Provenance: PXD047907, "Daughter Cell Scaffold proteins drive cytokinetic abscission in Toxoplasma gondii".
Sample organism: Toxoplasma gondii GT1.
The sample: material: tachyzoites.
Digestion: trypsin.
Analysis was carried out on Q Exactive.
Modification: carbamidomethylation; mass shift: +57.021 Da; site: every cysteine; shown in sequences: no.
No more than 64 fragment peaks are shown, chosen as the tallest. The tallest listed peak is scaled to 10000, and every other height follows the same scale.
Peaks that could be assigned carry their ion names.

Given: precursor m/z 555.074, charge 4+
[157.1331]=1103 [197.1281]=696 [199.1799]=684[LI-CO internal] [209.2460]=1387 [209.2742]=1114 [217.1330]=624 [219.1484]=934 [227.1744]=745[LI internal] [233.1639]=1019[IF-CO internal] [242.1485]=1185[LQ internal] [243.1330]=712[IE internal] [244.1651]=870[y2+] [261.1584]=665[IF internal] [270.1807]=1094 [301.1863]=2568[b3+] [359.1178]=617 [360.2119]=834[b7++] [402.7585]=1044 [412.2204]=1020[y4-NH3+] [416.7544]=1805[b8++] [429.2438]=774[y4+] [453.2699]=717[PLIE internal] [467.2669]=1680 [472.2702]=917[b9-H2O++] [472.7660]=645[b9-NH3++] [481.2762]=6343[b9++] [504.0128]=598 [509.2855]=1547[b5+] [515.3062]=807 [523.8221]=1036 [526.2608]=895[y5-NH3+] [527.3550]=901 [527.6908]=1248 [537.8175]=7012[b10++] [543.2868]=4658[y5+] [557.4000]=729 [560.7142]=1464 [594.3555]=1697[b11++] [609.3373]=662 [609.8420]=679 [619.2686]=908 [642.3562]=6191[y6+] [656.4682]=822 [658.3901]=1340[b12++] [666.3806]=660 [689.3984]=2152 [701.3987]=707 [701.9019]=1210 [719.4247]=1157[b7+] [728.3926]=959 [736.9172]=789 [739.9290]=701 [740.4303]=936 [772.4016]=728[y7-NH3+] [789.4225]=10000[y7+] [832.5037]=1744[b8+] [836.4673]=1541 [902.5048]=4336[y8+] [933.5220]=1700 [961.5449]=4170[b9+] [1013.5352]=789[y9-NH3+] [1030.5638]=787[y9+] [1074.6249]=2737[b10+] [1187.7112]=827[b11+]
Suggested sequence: KTAHAPLIELLQIFVNQGPK
Confidence in the match: high, 99%
Runners-up: nothing close
Intensity explained: 70%
Protein: Eukaryotic translation initiation factor 3 subunit M (TGGT1_217820, A0A125YQU9)
Observed mass: 2216.267 Da